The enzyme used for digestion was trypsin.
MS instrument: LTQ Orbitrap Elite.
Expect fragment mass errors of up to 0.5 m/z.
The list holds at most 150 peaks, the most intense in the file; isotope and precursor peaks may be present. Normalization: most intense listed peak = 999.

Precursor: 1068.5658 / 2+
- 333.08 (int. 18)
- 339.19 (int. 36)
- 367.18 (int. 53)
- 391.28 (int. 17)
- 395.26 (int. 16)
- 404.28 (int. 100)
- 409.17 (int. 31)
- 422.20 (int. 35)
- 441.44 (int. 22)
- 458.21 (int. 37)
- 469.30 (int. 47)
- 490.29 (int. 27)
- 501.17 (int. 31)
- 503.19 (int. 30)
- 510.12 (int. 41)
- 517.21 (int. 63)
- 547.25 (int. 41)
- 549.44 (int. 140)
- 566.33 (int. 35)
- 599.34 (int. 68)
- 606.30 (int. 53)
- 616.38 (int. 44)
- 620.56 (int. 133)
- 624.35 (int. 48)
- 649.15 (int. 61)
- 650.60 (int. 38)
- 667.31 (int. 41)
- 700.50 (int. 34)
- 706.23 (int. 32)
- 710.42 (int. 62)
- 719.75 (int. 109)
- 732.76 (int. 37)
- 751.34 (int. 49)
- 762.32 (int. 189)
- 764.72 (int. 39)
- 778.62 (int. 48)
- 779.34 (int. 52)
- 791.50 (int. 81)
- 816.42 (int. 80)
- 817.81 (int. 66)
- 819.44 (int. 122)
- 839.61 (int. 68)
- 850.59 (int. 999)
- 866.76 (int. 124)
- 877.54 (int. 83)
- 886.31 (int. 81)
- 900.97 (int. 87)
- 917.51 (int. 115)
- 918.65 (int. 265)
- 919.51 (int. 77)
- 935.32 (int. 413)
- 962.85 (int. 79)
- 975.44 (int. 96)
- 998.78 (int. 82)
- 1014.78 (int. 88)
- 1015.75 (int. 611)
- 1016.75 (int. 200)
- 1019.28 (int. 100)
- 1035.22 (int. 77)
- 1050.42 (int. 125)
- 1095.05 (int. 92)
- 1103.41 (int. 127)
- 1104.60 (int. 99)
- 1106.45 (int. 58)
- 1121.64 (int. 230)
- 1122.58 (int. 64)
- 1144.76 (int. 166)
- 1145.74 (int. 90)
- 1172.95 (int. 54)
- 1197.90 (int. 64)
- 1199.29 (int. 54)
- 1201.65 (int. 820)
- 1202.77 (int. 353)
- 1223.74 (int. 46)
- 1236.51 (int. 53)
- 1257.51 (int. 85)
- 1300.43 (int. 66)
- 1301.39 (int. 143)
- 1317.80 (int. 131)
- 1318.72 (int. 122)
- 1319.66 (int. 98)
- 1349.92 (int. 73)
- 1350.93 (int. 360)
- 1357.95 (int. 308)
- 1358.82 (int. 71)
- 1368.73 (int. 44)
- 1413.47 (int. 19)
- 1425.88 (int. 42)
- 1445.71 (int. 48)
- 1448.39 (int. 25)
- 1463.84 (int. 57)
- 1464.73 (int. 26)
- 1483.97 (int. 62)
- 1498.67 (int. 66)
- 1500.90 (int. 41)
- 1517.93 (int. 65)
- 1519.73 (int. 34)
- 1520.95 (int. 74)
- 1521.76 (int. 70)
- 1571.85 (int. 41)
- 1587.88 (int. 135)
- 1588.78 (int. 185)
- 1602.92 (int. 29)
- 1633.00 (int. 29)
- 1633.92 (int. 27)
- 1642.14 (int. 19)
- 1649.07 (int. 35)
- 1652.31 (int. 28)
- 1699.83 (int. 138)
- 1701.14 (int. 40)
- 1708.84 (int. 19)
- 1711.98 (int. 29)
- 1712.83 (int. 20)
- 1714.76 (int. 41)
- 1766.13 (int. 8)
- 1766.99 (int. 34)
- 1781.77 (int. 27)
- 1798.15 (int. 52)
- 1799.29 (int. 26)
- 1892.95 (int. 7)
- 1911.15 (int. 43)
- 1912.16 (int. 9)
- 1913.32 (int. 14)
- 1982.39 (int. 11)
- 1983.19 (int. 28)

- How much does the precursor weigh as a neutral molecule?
  2135.117 Da, the result of (m/z minus 1.00728) times 2.

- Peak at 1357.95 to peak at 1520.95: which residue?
  A residue mass of 163.06, that of tyrosine (Y), matches the observed gap of 163.00.

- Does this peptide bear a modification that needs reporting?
  The answer is yes: a heavy SILAC label on K21.

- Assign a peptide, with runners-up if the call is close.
  VAAENMYGVGEPVQAAPIIAK[Label:13C(6)15N(2)], confident

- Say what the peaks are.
  y3 339.19
y5 549.44
b6-NH3 599.34
b6 616.38
y6 620.56
a7 751.34
b7-NH3 762.32
b7 779.34
b8-NH3 or y8 819.44
b9-H2O 917.51
y9 918.65
y9+i 919.51
b9 935.32
b10-NH3 975.44
y10-NH3 998.78
y10 1015.75
y10+i 1016.75
y20^2 1019.28
b11-H2O 1103.41
b11 1121.64
b11+i 1122.58
y11 1144.76
y11+i 1145.74
y12 1201.65
y12+i 1202.77
b13 1317.80
b13+i 1318.72
y14 1357.95
y14+i 1358.82
b14 1445.71
b15-H2O 1498.67
y15 1520.95
y15+i 1521.76
b16 1587.88
b18 1798.15
b18+i 1799.29
b19-H2O 1892.95
b19 1911.15
b19+i 1912.16

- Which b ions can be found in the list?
  b6, b7, b9, b11, b13, b14, b16, b18 and b19.

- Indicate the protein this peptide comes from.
  Titin (Ttn, A2ASS6), residues 15646 to 15666.